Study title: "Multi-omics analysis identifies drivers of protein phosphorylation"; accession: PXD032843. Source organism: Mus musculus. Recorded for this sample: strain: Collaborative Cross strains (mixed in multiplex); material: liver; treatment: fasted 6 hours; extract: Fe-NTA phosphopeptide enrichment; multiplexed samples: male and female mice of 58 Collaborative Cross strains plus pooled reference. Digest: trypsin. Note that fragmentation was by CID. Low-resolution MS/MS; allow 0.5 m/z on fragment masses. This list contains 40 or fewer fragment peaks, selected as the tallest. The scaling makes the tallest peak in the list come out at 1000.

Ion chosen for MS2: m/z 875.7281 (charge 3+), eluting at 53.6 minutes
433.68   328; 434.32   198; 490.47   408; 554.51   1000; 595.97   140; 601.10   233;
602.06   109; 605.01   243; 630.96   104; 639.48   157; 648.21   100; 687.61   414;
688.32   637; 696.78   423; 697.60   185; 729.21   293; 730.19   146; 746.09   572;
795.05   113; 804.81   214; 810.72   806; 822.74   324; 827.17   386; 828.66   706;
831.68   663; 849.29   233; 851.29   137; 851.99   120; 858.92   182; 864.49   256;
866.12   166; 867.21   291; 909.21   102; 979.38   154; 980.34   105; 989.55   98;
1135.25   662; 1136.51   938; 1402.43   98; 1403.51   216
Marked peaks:
m/z 433.68: b5(2+)
m/z 490.47: b6(2+)
m/z 554.51: b7(2+)
m/z 601.10: b3
m/z 602.06: b3 13C
m/z 605.01: b8(2+)
m/z 639.48: b9-H3PO4(2+)
m/z 648.21: y5
m/z 688.32: b9(2+)
m/z 696.78: b10-H3PO4(2+)
m/z 729.21: b4
m/z 730.19: b4 13C
m/z 746.09: b10(2+)
m/z 795.05: y6
m/z 849.29: b5-NH3
m/z 858.92: b12(2+)
m/z 866.12: b5
m/z 867.21: b13-H3PO4(2+)
m/z 909.21: y7
m/z 979.38: b6
m/z 980.34: b6 13C
m/z 989.55: b14(2+)
m/z 1135.25: y9
Interpretation: [TMT6plex]-ELEQHIQTS[Phospho]DPENFQSEER
Probability: 60%
Alternatives: [TMT6plex]-ELEQHIQT[Phospho]SDPENFQSEER (confidence 35%)
The site of the modification is ambiguous.
Protein match: Ubiquitin carboxyl-terminal hydrolase 47 (Usp47, Q8BY87)
Species: Mus musculus